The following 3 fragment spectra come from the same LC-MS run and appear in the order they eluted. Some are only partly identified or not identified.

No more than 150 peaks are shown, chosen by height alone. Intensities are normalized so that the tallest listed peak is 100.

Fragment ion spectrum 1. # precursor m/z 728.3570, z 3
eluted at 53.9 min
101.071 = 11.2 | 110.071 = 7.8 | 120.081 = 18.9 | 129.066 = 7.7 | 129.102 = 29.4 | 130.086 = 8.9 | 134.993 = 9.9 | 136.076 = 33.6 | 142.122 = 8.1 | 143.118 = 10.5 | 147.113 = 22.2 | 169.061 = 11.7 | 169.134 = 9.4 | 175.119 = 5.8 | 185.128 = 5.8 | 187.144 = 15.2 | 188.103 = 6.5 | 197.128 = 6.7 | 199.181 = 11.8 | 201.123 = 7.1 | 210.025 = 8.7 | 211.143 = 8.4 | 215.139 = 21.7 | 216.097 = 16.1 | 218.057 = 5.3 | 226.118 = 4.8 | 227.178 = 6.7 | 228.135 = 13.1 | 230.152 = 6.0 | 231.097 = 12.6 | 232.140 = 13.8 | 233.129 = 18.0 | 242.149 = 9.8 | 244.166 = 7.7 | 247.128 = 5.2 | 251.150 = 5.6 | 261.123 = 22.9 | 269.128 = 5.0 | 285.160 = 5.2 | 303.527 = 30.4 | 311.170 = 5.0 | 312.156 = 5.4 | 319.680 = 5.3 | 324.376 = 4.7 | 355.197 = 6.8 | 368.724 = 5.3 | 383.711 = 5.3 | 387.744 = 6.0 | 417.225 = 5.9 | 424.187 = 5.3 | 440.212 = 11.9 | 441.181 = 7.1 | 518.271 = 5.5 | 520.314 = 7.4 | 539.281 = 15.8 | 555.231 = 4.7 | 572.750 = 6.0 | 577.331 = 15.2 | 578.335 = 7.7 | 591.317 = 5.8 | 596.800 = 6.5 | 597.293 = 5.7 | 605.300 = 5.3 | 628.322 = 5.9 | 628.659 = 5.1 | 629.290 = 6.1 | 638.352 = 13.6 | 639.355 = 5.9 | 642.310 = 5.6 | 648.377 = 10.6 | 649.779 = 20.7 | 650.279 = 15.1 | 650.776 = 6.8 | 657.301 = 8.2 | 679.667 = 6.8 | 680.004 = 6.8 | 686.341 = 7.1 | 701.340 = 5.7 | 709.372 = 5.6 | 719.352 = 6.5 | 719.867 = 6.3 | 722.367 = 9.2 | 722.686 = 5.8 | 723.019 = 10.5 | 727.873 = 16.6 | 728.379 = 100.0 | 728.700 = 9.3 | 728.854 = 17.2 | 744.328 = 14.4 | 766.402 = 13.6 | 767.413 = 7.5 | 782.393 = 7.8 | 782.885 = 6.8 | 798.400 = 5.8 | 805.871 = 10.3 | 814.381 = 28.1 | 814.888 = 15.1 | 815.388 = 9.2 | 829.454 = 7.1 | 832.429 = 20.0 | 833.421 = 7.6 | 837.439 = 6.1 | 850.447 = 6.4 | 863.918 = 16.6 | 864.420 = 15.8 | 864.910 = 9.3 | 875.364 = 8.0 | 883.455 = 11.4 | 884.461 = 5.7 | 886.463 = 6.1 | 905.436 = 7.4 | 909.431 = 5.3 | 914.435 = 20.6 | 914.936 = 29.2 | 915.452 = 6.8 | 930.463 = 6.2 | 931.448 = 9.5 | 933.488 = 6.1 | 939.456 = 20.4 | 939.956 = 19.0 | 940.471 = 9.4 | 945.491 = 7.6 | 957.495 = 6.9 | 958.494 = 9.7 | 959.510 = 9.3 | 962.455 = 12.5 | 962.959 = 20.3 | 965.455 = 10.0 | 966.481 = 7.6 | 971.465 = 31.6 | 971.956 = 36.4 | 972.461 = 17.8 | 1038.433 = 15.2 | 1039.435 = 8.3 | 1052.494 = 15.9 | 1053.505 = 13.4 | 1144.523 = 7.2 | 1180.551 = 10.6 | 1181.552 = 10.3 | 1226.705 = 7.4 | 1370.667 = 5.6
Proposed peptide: AGINTVQELITKTEEDM(diox)MK
Reliability: weak, 45%
Runners-up: AGINTVQELITKTEEDMM(diox)K - weak, 40%
Localization is not certain.
Ions assigned under the best match:
m/z 101.071: a2+
m/z 129.066: b2+
m/z 129.102: y1-H2O+
m/z 130.086: y1-NH3+
m/z 147.113: y1+
m/z 242.149: b3+
m/z 261.123: y2-NH3+
m/z 440.212: b5-NH3+
m/z 441.181: y3+
m/z 539.281: b6-NH3+
m/z 572.750: y9++
m/z 629.290: y10++
m/z 722.367: precursor-H2O+++
m/z 722.686: precursor-NH3+++
m/z 723.019: precursor-NH3+++ isotope
m/z 805.871: y13-NH3++
m/z 814.381: y13++
m/z 814.888: y13++ isotope
m/z 815.388: y13++ 2nd isotope
m/z 863.918: y14++
m/z 864.420: y14++ isotope
m/z 905.436: y15-H2O++
m/z 914.435: y15++
m/z 914.936: y15++ isotope
m/z 962.455: y16-H2O++
m/z 962.959: y16-NH3++
m/z 971.465: y16++
m/z 1370.667: y11+

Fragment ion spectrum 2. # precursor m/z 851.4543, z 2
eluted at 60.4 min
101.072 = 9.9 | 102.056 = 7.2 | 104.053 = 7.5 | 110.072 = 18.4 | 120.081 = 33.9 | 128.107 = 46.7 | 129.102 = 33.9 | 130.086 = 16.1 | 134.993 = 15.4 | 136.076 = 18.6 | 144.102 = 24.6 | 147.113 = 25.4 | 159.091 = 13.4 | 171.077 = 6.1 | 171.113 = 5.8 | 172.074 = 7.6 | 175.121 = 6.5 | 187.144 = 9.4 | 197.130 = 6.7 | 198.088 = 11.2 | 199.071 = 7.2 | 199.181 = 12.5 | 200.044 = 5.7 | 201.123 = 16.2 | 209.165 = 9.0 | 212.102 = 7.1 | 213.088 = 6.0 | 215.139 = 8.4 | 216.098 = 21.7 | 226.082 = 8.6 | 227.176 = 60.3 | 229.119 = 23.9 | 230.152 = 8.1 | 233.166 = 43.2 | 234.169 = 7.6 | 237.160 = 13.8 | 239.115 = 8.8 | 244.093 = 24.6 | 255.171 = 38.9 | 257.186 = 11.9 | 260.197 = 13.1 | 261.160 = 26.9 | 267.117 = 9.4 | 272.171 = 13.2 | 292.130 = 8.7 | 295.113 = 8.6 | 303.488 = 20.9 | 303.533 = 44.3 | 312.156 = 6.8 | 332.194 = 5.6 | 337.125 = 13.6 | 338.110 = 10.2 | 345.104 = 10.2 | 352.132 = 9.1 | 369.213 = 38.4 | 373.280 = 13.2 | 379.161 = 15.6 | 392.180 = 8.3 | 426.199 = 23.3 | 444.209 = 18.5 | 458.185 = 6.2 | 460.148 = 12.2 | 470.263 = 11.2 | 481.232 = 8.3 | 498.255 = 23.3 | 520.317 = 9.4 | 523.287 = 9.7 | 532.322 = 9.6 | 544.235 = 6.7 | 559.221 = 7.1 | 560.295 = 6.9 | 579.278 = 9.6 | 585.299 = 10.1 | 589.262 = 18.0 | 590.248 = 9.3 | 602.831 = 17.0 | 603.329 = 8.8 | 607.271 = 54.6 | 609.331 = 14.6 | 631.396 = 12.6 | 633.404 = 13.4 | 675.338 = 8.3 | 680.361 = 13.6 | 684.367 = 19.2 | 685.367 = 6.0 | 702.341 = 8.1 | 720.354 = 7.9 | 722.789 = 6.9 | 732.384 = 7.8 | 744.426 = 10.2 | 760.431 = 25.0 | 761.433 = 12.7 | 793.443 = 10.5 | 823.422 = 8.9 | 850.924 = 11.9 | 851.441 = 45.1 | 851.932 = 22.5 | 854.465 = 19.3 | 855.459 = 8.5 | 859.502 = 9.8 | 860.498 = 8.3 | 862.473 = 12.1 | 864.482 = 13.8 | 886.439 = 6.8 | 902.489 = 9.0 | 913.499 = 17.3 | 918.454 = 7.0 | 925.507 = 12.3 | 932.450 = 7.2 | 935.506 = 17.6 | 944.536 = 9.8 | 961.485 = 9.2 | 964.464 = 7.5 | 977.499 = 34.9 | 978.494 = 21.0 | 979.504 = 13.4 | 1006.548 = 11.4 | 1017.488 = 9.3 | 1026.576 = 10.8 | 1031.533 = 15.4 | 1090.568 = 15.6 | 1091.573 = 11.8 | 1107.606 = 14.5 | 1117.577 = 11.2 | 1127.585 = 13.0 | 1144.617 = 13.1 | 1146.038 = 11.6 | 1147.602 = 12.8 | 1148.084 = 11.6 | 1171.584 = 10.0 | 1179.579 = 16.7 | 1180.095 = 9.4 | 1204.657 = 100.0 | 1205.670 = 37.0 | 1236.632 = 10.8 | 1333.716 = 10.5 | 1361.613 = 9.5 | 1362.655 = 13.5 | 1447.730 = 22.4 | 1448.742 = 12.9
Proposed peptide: (ac)-IVNEPTAAALAYGLEK
Reliability: moderate, 70%
Runners-up: other - very weak, 30%
Ions assigned:
m/z 102.056: Imm-E
m/z 128.107: a1+
m/z 129.102: y1-H2O+
m/z 130.086: y1-NH3+
m/z 136.076: Imm-Y
m/z 147.113: y1+
m/z 227.176: a2+
m/z 237.160: b2-H2O+
m/z 255.171: b2+
m/z 292.130: internal AYG
m/z 369.213: b3+
m/z 470.263: a4+
m/z 481.232: b4-NH3+
m/z 498.255: b4+
m/z 602.831: y12++
m/z 603.329: y12++ isotope
m/z 609.331: y5+
m/z 680.361: y6+
m/z 793.443: y7+
m/z 864.482: y8+
m/z 1006.548: y10+
m/z 1090.568: y11-NH3+
m/z 1091.573: y11-NH3+ isotope
m/z 1107.606: y11+
m/z 1204.657: y12+
m/z 1205.670: y12+ isotope
m/z 1447.730: y14+
m/z 1448.742: y14+ isotope

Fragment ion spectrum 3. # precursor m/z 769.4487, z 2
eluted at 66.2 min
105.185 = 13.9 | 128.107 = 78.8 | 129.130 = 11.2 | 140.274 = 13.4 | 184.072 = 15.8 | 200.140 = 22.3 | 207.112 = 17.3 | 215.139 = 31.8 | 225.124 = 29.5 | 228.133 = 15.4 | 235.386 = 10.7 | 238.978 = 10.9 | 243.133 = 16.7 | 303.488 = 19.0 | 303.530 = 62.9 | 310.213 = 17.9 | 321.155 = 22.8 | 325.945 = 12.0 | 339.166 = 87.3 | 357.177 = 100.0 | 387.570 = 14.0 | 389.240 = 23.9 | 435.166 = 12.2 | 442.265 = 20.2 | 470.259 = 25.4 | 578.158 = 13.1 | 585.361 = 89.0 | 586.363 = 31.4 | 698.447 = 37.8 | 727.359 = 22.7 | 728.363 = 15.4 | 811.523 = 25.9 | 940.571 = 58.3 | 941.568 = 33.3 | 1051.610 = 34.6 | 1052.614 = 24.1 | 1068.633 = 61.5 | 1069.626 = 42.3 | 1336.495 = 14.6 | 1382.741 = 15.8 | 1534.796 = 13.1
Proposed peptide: (ac)-ISNIQEILPVLEK
Reliability: strong, 90%
Ions assigned:
m/z 128.107: a1+
m/z 200.140: internal NI-CO
m/z 215.139: a2+
m/z 225.124: b2-H2O+
m/z 228.133: internal NI
m/z 243.133: b2+
m/z 310.213: internal LPV
m/z 339.166: b3-H2O+
m/z 357.177: b3+
m/z 389.240: y3+
m/z 442.265: a4+
m/z 470.259: b4+
m/z 585.361: y5+
m/z 586.363: y5+ isotope
m/z 698.447: y6+
m/z 727.359: b6+
m/z 728.363: b6+ isotope
m/z 811.523: y7+
m/z 940.571: y8+
m/z 941.568: y8+ isotope
m/z 1051.610: y9-NH3+
m/z 1052.614: y9-NH3+ isotope
m/z 1068.633: y9+

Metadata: Taxon: Cohnella sp. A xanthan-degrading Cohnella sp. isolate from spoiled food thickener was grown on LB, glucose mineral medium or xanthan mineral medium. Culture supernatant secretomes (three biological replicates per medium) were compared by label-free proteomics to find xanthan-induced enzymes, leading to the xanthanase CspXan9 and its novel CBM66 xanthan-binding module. Recorded for this sample: strain: 56 VKM B-36720; genome: JAZDQE000000000; material: culture supernatant (secretome); extract: in-gel tryptic digest. Digestion: trypsin. Fragment spectra were generated by HCD and measured on Q Exactive HF.